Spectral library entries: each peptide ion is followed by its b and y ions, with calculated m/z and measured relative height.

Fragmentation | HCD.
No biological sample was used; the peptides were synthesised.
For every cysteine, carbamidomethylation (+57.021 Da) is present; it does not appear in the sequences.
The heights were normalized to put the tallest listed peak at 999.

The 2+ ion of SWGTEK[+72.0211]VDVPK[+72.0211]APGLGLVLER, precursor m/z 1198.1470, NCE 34
175.119: 128 y1
274.119: 36 b2
304.162: 22 y2
417.246: 40 y3
432.188: 16 b4
661.396: 24 y12 2+
686.420: 41 y6
761.346: 30 b6
856.525: 28 y8
860.415: 25 b7
953.578: 356 y9
975.442: 33 b8
1024.615: 104 y10
1224.731: 47 y11
1321.784: 999 y12
1420.852: 141 y13
1535.879: 228 y14
1634.948: 107 y15

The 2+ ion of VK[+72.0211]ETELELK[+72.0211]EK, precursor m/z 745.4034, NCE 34
147.113: 262 y1
276.155: 77 y2
300.192: 599 b2
330.166: 235 b5 2+
429.234: 145 b3
476.271: 401 y3
589.356: 331 y4
695.869: 80 y10 2+
718.398: 188 y5
831.482: 258 y6
960.525: 167 y7
1061.573: 627 y8
1190.615: 999 y9
1390.731: 89 y10

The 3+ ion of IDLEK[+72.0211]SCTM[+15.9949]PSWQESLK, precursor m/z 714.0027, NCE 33
147.113: 999 y1
229.118: 282 b2
260.197: 150 y2
342.202: 941 b3
347.229: 946 y3
476.271: 487 y4
561.268: 131 y9 2+
611.792: 134 y10 2+
835.382: 151 y13 2+
1222.577: 180 y10

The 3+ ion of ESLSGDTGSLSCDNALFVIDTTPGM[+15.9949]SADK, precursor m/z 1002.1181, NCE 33
147.113: 118 y1
217.082: 96 b2
262.140: 45 y2
284.126: 47 y5 2+
330.166: 116 b3
333.177: 50 y3
361.163: 52 y7 2+
417.198: 31 b4
420.209: 77 y4
567.244: 55 y5
589.246: 38 b6
690.294: 37 b7
721.319: 999 y7
822.366: 155 y8
834.348: 41 b9
923.414: 240 y9
985.945: 53 y18 2+
1038.441: 432 y10
1151.525: 395 y11
1250.593: 164 y12
1397.662: 124 y13

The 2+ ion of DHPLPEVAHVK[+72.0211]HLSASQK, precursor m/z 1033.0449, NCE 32
147.113: 34 y1
253.093: 999 b2
350.146: 258 b3
362.203: 187 y3
433.241: 166 y4
463.230: 705 b4
520.273: 245 y5
548.283: 17 b10 2+
633.357: 237 y6
648.341: 37 b11 2+
689.325: 94 b6
753.407: 18 y13 2+
770.416: 79 y7
773.412: 80 b13 2+
801.934: 94 y14 2+
852.447: 30 b15 2+
858.476: 148 y15 2+
859.431: 173 b8
907.002: 893 y16 2+
970.532: 69 y8
975.531: 93 y17 2+
1069.600: 152 y9
1095.558: 12 b10
1277.696: 25 y11
1295.674: 27 b11
1432.733: 60 b12
1602.860: 35 y14

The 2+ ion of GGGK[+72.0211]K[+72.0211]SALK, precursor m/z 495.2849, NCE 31
115.050: 232 b2
147.113: 884 y1
172.072: 87 b3
260.197: 312 y2
330.172: 29 b6 2+
331.234: 166 y3
372.188: 204 b4
409.753: 225 y6 2+
418.266: 544 y4
438.263: 261 y7 2+
466.774: 161 y8 2+
572.304: 93 b5
618.382: 999 y5
659.336: 12 b6
730.373: 63 b7
818.498: 134 y6
843.457: 21 b8
875.520: 157 y7
932.541: 6 y8

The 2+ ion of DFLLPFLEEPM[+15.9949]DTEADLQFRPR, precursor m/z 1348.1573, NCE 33
175.119: 116 y1
263.103: 999 b2
272.172: 244 y2
376.187: 742 b3
428.273: 38 y3
489.271: 122 b4
575.341: 31 y4
586.324: 54 b5
703.400: 41 y5
733.392: 56 b6
796.380: 176 y13 2+
816.484: 750 y6
846.476: 49 b7
860.902: 40 y14 2+
931.511: 56 y7
975.519: 41 b8
1002.548: 150 y8
1104.026: 69 y18 2+
1131.591: 42 y9
1160.568: 41 y19 2+
1217.110: 21 y20 2+
1232.638: 561 y10
1290.644: 88 y21 2+
1347.665: 25 y11
1348.649: 739 b11
1591.753: 29 y13

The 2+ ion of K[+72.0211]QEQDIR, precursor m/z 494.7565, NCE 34
175.119: 999 y1
266.148: 55 y4 2+
288.203: 137 y2
329.182: 924 b2
403.230: 146 y3
458.225: 168 b3
531.289: 236 y4
788.390: 560 y6

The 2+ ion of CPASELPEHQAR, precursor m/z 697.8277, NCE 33
175.119: 53 y1
246.156: 39 y2
258.091: 76 b2
329.128: 370 b3
369.188: 50 y6 2+
374.215: 49 y3
416.160: 68 b4
425.730: 19 y7 2+
490.251: 9 y8 2+
511.224: 11 b9 2+
511.274: 143 y4
533.767: 34 y9 2+
545.202: 107 b5
569.286: 32 y10 2+
617.812: 124 y11 2+
640.316: 37 y5
658.286: 67 b6
737.369: 999 y6
850.453: 314 y7
979.496: 194 y8
1021.441: 13 b9
1066.528: 405 y9
1137.565: 263 y10
1149.499: 11 b10
1220.536: 8 b11
1234.617: 34 y11